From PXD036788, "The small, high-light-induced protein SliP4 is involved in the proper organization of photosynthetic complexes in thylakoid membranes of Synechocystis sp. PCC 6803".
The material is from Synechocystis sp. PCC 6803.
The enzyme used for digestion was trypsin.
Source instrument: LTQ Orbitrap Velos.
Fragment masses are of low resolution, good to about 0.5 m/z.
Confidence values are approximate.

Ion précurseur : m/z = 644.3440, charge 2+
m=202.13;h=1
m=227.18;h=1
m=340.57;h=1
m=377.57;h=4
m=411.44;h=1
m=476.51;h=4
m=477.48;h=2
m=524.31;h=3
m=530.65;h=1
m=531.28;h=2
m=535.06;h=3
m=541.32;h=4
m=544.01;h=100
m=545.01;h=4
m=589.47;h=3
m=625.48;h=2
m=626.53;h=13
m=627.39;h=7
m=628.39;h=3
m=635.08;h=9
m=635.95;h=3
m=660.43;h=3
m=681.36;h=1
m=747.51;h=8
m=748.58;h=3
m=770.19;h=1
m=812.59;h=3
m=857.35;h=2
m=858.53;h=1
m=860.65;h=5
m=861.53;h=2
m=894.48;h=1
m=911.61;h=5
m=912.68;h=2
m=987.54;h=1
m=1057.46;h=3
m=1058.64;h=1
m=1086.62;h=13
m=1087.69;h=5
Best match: SNPELSALVTEK [confident, 99%]
Modified residues: none | Elemental formula: C55H94N14O21 | Precursor mass error: +1.3 ppm | Backbone bonds with an ion: 7 of 11 | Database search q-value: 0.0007 | Organism: Synechocystis sp. | Cleavage: one end was not made by the enzyme | Order not shown by the fragments: S1-N2, P3-E4, T10-K12
Peak annotations:
mz,ion
476.51,y4
589.47,y5 +L
660.43,y6 +A
747.51,y7 +S
860.65,y8 +L
1086.62,y10 +PE
544.01,y10^2+
541.32,b5
812.59,b8 +SAL
911.61,b9 +V
535.06,y10-H2O^2+
524.31,b5-NH3
635.08,p-H2O^2+
477.48,y4 M+1
748.58,y7 M+1
861.53,y8 M+1
912.68,b9 M+1
1087.69,y10 M+1